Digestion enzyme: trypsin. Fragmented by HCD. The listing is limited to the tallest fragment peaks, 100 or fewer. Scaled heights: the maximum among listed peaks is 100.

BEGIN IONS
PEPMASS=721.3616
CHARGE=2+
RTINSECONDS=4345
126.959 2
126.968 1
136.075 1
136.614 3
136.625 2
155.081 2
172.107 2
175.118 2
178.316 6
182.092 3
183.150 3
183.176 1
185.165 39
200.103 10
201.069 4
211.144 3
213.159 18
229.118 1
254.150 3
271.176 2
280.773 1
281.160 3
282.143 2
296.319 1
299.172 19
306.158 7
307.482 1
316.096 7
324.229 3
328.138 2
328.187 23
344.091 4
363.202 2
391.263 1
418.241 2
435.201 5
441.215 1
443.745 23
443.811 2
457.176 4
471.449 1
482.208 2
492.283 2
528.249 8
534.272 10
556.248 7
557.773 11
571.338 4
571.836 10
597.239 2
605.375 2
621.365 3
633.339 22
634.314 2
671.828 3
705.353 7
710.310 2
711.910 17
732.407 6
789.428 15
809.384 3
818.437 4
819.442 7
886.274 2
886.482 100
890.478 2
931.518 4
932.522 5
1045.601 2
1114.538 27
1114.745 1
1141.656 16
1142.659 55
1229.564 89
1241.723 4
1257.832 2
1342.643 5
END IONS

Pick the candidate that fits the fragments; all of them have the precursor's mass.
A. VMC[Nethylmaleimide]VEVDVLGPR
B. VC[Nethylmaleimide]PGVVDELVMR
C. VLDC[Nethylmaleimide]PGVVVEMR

C (VLDC[Nethylmaleimide]PGVVVEMR).

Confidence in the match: 99%
What each peak is:
155.081  int PG
175.118  y1
185.165  a2
213.159  b2
229.118  int LD
254.150  int PGV
306.158  y2
316.096  int DC[Nethylmaleimide]-CO
328.187  b3
344.091  int DC[Nethylmaleimide]
435.201  y3
443.745  y8++
457.176  int LDC[Nethylmaleimide]
482.208  int C[Nethylmaleimide]PGV
528.249  a4
534.272  y4
556.248  b4
557.773  y9++
633.339  y5
671.828  y11++
710.310  b6
732.407  y6
789.428  y7
809.384  b7
886.482  y8
1114.538  y9
1229.564  y10
1342.643  y11
Probable second peptide in the scan: QAVPLLIATDVGSR, charge 2, m/z 720.41; its peaks: b2 200.103, b3 299.172, y4 418.241, y6 634.314, y7 705.353, y8 818.437, y9 931.518, y11 1141.656